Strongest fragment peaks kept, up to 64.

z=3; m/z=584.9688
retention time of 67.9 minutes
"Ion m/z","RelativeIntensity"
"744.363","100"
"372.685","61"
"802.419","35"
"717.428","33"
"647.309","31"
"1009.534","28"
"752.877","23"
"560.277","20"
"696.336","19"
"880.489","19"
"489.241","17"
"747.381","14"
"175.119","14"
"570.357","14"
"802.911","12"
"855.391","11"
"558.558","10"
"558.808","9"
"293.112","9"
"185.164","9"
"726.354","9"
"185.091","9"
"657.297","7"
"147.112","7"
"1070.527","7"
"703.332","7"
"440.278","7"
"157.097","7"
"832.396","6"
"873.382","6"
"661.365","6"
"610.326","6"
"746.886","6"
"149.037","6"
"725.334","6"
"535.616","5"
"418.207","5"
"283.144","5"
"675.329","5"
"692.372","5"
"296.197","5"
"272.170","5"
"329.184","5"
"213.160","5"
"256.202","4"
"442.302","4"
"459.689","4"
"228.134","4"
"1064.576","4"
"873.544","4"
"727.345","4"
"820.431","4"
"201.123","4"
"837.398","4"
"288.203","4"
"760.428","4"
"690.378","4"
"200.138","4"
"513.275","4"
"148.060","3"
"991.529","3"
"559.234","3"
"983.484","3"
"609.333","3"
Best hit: KLTVQFYEPSAAQDR
Chance of being right: 0.99
Also possible: none close
Elemental formula: C78H121N21O25; Precursor mass error: +0.2 ppm; Intensity explained: 58%; Cleavages seen: 10 of 14
Ion assignments:
m/z 175.119: y1
m/z 418.207: y3
m/z 489.241: y4
m/z 560.277: y5
m/z 647.309: y6
m/z 744.363: y7
m/z 372.685: y7^2+
m/z 442.302: b4
m/z 570.357: b5
m/z 717.428: b6
m/z 880.489: b7
m/z 1009.534: b8
m/z 726.354: y7-H2O
m/z 855.391: y8-H2O
m/z 991.529: b8-H2O
m/z 157.097: int. PS-CO
m/z 185.091: int. PS
m/z 200.138: int. VQ-CO
m/z 201.123: int. TV
m/z 228.134: int. VQ
m/z 293.112: int. YE
m/z 329.184: int. TVQ

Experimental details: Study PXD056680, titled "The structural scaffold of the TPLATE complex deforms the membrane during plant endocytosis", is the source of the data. The origin of the sample is Arabidopsis thaliana. The study determines the structure and flexibility of the plant TPLATE endocytic complex by integrative structural approaches including crosslinking mass spectrometry. Protein digestion was performed with trypsin.